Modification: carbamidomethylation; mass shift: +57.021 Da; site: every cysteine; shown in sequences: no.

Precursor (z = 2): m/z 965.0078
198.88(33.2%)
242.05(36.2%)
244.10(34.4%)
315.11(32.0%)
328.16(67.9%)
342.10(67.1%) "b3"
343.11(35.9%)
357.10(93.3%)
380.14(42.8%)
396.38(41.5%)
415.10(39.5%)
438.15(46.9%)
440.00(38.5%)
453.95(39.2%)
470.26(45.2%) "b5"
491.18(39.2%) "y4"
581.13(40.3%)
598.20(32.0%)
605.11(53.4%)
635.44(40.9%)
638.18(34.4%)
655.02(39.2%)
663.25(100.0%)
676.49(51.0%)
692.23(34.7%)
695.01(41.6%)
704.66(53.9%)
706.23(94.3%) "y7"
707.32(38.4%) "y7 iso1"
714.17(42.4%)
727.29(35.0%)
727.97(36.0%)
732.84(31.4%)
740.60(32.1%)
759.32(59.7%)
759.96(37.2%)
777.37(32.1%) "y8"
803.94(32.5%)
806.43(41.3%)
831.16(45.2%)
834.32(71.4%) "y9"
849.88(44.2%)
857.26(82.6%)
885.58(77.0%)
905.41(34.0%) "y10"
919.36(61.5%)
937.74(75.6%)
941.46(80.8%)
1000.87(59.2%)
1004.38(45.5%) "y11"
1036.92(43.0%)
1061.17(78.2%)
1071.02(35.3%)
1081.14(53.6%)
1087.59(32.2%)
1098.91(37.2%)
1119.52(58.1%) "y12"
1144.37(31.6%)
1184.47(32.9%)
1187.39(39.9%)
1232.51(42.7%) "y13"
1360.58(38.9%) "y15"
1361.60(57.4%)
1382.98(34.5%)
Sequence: LIDAGVGAIDVAGAGGTSWAK (very high, 99%)
Modified residues: none
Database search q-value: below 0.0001
From protein: Isopentenyl-diphosphate delta-isomerase (fni, Q115F6)
Precursor neutral mass: 1928.001 Da

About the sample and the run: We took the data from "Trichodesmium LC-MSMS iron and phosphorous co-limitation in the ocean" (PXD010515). The origin of the sample is Trichodesmium erythraeum IMS101. Experimental condition: strain: IMS101. The protease here was trypsin. Note that the instrument was Orbitrap Fusion. MS2 resolution: low (0.5 m/z tolerance).